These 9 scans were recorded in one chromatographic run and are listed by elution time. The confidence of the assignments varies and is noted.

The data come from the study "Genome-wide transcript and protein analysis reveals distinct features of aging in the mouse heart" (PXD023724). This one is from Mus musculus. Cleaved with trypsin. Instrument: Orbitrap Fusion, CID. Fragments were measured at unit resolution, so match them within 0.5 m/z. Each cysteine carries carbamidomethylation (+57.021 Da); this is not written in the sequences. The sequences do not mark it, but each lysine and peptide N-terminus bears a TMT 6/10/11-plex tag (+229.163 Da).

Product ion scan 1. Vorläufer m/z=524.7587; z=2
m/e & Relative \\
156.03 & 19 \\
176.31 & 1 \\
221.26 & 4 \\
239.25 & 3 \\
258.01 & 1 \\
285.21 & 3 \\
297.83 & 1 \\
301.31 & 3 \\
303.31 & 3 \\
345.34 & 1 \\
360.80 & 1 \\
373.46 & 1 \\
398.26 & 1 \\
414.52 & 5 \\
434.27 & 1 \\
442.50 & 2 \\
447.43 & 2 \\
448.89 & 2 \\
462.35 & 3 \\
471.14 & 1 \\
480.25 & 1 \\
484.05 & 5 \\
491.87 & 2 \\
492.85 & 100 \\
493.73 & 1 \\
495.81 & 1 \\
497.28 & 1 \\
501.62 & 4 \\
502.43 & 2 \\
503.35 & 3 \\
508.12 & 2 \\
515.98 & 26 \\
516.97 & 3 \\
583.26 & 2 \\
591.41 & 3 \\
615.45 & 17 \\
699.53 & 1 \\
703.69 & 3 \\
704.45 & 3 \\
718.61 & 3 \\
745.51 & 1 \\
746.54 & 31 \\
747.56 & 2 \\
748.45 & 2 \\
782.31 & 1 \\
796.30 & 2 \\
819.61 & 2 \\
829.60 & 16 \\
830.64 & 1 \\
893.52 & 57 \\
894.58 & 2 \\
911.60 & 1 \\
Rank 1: ALSNMM[Oxidation]H
ID confidence: near certain
Share of listed intensity explained: 49% | Measured neutral mass: 1047.503 Da | Peptide ends: one end was not made by the enzyme | Residues whose order the peaks leave open: none
Assignments:
- b6+, 893.52
- b5+, 746.54
- precursor-H2O++, 515.98
- y1+, 156.03
- b4+, 615.45
- b2+, 414.52
- b3+, 501.62
- b1+, 301.31
- y2+, 303.31
- a5+, 718.61
- y2-H2O+, 285.21
- y6+, 748.45
- b6+ M+1, 894.58
- b5+ M+1, 747.56

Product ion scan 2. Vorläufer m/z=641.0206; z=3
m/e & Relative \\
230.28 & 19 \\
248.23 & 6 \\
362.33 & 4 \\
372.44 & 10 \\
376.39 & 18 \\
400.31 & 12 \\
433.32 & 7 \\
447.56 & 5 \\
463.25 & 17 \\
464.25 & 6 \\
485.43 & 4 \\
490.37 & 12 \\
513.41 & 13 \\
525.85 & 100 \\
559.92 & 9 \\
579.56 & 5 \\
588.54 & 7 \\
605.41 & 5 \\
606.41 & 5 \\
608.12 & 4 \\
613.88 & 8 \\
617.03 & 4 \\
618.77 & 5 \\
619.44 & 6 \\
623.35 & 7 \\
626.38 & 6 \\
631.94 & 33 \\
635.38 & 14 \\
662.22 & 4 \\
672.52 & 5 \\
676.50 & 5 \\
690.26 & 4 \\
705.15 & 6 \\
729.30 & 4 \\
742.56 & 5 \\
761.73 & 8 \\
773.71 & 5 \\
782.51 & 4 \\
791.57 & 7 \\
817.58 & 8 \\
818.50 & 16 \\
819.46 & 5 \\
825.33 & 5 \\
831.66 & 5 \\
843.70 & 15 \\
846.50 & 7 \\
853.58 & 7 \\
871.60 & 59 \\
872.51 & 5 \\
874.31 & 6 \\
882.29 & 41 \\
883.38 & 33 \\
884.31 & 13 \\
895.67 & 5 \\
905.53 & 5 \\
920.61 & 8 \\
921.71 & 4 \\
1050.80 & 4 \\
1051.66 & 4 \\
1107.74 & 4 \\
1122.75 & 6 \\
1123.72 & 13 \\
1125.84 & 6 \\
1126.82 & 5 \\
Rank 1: none found
Measured neutral mass: 1920.040 Da

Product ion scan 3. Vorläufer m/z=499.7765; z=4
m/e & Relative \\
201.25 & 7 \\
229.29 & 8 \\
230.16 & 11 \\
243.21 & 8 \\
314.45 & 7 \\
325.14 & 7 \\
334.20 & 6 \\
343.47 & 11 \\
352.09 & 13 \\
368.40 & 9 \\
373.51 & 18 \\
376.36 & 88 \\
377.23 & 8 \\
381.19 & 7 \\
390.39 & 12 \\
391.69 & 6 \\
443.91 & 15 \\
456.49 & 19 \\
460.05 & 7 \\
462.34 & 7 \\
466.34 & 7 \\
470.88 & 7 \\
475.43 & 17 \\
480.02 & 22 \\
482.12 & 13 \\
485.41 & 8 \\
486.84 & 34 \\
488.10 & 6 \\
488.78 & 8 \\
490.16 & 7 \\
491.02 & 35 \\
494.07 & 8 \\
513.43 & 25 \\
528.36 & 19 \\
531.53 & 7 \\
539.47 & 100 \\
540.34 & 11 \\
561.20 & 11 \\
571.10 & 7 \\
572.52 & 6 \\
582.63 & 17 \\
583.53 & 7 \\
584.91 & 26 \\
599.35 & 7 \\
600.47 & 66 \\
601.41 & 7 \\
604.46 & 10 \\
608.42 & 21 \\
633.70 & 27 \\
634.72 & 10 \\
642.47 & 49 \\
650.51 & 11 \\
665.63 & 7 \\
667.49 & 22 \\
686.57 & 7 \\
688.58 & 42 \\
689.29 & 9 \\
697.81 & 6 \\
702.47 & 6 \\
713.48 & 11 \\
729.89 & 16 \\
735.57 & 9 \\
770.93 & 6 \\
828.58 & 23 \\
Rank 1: LLGSLDIDHNQYK with a sodium ion in place of a proton (+21.982 Da) (unlocalised)
ID confidence: very likely
Measured neutral mass: 1995.077 Da
Assignments:
- y2+, 539.47
- y1+, 376.36
- b4+, 600.47
- y8++, 642.47
- y7++, 584.91
- b3+, 513.43
- b6+, 828.58
- y3+, 667.49
- b9++, 608.42
- y6++, 528.36
- b2+, 456.49
- b5+, 713.48
- y2+ M+1, 540.34
- b1+, 343.47
- y1+ M+1, 377.23
- a3+, 485.41
- b10++, 665.63
- b7-H2O++, 462.34
- b4+ M+1, 601.41
- y11++, 770.93
- a4+, 572.52

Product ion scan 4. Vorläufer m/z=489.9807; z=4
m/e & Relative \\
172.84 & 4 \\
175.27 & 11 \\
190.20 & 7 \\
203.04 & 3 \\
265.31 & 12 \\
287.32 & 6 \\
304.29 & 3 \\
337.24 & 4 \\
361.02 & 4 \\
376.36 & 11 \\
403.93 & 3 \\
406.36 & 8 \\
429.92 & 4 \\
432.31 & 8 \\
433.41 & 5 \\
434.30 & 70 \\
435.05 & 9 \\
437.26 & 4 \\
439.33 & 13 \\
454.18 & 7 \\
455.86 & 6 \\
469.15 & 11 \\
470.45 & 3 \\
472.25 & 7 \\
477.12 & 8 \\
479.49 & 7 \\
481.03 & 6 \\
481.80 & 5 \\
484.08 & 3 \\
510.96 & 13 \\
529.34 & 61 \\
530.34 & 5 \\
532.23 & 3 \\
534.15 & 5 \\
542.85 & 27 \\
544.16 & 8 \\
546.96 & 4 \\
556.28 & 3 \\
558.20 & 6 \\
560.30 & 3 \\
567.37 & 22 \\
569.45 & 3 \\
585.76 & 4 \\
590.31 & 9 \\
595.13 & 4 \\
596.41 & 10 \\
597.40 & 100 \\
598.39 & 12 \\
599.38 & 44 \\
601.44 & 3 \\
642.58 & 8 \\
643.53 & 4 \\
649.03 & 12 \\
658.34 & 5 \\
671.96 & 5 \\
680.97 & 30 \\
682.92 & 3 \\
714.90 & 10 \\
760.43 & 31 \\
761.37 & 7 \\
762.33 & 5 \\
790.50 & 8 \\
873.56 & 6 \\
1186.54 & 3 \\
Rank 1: GFYYLM[Oxidation]QELPQER with a calcium ion in place of two protons (+37.947 Da) (unlocalised)
ID confidence: very likely
Measured neutral mass: 1955.894 Da
Assignments:
- b3+, 597.40
- b2+, 434.30
- y4+, 529.34
- y9++, 599.38
- b4+, 760.43
- y10++, 680.97
- y8++, 542.85
- b6++, 510.96
- y4++, 265.31
- b3+ M+1, 598.39
- y7++, 469.15
- y1+, 175.27
- b9++, 714.90
- y9-H2O++, 590.31
- a2+, 406.36
- y3+, 432.31
- b4+ M+1, 761.37
- b5+, 873.56
- b1+, 287.32
- y4+ M+1, 530.34
- b8++, 658.34
- y2+, 304.29
- a3+, 569.45

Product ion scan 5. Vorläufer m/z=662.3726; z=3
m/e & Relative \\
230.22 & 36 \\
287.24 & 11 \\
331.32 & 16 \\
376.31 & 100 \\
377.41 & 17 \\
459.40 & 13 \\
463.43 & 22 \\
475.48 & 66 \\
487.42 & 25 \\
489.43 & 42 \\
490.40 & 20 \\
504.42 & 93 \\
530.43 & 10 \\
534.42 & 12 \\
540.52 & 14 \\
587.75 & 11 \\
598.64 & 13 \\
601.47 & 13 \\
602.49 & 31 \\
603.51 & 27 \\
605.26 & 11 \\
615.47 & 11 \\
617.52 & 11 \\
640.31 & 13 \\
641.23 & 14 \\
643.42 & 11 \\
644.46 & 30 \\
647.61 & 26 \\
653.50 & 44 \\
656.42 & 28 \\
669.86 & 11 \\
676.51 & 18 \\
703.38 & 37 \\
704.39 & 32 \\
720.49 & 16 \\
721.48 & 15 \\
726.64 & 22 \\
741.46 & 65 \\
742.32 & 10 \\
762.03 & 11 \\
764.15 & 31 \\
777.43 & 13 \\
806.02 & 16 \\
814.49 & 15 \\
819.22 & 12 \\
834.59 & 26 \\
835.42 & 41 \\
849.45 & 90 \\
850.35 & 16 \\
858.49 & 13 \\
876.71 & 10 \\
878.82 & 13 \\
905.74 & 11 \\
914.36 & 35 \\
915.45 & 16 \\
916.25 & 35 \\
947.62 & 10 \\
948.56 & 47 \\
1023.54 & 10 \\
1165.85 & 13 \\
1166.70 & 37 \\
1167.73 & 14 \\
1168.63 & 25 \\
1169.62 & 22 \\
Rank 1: TQAIFPISSLGDQK + a sodium ion in place of a proton (+21.982 Da) (site open)
ID confidence: very likely
Measured neutral mass: 1984.096 Da
Assignments:
- y1+, 376.31
- y2+, 504.42
- b12++, 741.46
- y12++, 764.15
- b10++, 644.46
- precursor-H2O+++, 656.42
- y1+ M+1, 377.41
- b1+, 331.32
- y3+, 641.23
- b2+, 459.40
- y9++, 598.64
- b4+, 643.42
- b9++, 587.75
- b3+, 530.43

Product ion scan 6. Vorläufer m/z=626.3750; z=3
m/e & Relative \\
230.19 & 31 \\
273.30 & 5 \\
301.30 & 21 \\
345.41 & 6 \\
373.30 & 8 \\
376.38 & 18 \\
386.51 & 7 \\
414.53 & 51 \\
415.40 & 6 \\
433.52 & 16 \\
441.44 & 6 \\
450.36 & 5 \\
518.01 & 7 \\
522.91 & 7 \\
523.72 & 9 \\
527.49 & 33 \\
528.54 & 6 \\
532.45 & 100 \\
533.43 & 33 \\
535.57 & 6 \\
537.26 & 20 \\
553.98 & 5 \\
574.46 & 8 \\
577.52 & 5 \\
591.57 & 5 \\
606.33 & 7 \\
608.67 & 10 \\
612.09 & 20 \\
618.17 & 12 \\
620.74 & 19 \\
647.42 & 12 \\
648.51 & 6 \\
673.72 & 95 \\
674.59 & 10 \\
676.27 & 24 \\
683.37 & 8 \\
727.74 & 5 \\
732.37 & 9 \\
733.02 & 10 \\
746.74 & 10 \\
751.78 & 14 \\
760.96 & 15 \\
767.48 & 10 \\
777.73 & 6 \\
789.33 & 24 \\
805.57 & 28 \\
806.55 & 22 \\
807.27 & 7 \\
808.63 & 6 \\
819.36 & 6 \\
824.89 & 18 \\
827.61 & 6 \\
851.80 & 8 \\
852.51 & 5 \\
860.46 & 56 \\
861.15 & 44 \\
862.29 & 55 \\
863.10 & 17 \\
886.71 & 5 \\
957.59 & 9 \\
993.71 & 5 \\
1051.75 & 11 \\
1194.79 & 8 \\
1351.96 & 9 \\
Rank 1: ALIPLALEGTDVGK plus a sodium ion in place of a proton (+21.982 Da), site not determined
ID confidence: very likely
Measured neutral mass: 1876.103 Da
Assignments:
- y3+, 532.45
- b11++, 673.72
- b2+, 414.53
- y3+ M+1, 533.43
- b3+, 527.49
- y6+, 805.57
- y11++, 676.27
- y13++, 789.33
- b1+, 301.30
- b8++, 537.26
- precursor-H2O+++, 620.74
- y1+, 376.38
- y2+, 433.52
- b13++, 751.78
- y4+, 647.42
- y12++, 732.37
- a2+, 386.51
- y4+ M+1, 648.51
- b6+, 808.63
- b3+ M+1, 528.54
- y8++, 535.57
- a1+, 273.30

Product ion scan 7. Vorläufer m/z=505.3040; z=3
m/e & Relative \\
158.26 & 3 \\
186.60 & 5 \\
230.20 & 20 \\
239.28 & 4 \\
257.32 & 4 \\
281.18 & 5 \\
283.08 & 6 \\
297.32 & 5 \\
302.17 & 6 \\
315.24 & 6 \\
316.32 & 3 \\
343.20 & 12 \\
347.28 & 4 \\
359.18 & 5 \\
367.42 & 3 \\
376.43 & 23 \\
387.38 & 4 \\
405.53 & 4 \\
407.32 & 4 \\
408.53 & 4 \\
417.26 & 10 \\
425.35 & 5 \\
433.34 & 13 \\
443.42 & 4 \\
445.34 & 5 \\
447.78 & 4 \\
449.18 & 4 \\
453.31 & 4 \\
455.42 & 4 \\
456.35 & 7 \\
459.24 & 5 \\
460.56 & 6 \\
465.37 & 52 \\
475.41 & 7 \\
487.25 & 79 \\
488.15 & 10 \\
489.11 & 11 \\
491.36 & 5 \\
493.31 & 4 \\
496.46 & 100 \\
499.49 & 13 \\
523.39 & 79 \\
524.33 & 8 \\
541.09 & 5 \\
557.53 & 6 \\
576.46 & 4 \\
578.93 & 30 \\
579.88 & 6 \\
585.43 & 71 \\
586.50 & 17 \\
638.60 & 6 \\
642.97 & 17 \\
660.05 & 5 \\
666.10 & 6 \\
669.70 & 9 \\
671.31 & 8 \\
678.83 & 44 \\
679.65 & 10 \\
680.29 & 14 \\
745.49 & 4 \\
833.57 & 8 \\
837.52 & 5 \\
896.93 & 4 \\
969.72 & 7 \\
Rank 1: LIEGVLDFK with a sodium ion in place of a proton (+21.982 Da) (unlocalised)
ID confidence: very likely
Measured neutral mass: 1512.890 Da
Assignments:
- b7++, 496.46
- b7-H2O++, 487.25
- y2+, 523.39
- b3+, 585.43
- y6++, 465.37
- y1+, 376.43
- precursor-H2O+++, 499.49
- b1+, 343.20
- y2+ M+1, 524.33
- b2+, 456.35
- a1+, 315.24
- y4++, 387.38

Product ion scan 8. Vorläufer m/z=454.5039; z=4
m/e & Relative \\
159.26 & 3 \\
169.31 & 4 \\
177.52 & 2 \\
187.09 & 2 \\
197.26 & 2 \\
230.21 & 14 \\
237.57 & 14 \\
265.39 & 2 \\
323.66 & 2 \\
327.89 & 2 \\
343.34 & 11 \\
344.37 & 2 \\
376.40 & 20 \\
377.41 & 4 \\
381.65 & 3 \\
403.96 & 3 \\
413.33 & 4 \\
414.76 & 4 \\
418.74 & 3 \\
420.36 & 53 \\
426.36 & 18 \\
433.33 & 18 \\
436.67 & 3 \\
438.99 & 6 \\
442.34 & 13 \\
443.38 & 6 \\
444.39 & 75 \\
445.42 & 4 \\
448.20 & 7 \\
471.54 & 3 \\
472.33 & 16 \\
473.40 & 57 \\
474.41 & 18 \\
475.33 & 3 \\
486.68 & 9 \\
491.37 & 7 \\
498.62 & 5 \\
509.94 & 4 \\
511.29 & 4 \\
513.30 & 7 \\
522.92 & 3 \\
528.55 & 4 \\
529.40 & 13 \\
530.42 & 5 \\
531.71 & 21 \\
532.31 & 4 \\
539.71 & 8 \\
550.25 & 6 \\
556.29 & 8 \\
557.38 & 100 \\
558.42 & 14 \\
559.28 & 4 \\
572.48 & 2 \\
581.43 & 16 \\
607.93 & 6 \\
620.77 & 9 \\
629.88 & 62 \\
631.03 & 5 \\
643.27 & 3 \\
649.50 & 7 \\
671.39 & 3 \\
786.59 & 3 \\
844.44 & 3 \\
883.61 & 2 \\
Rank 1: ITLPVDFVTADK and a calcium ion in place of two protons (+37.947 Da), position not fixed by the fragments
ID confidence: very likely
Measured neutral mass: 1813.986 Da
Assignments:
- b3+, 557.38
- b2+, 444.39
- y9++, 629.88
- y7++, 531.71
- y1+, 376.40
- y8++, 581.43
- b3+ M+1, 558.42
- y2+, 529.40
- b1+, 343.34
- y2+ M+1, 530.42
- y1+ M+1, 377.41
- y2-H2O+, 511.29
- b2+ M+1, 445.42

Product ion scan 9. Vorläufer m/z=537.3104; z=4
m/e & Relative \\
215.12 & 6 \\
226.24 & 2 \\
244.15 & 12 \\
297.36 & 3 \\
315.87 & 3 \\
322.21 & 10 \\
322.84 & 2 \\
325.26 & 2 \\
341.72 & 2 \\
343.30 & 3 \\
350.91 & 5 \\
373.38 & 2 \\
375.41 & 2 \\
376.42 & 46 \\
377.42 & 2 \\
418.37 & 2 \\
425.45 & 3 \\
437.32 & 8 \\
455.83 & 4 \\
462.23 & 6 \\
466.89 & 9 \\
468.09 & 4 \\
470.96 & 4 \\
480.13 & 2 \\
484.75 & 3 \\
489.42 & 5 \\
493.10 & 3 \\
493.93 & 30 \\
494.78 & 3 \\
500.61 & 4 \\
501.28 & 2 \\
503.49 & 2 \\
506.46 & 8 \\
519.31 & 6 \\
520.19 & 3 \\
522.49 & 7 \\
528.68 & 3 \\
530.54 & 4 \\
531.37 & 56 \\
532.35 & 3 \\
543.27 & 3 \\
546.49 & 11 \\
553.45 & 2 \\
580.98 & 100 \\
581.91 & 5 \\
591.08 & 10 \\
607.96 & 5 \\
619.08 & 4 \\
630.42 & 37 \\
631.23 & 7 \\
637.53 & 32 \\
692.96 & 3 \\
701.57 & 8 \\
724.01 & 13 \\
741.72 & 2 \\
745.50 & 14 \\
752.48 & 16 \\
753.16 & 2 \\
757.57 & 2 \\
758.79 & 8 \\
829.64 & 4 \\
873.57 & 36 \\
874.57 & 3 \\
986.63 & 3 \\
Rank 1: MGLVDQLVEPLGPGIK with a sodium ion in place of a proton (+21.982 Da) (unlocalised)
ID confidence: very likely
Measured neutral mass: 2145.212 Da
Assignments:
- y9++, 580.98
- b3+ or y8++, 531.37
- y1+, 376.42
- b4+, 630.42
- b6+, 873.57
- y10++, 637.53
- b7++, 493.93
- b12++, 752.48
- b5+, 745.50
- b11++, 724.01
- y3+, 546.49
- y4++, 322.21
- b6++, 437.32
- y11++, 701.57
- b4+ M+1, 631.23
- y2+, 489.42
- b14++, 829.64
- b6+ M+1, 874.57
- b7+, 986.63
- y1+ M+1, 377.42
- b2+, 418.37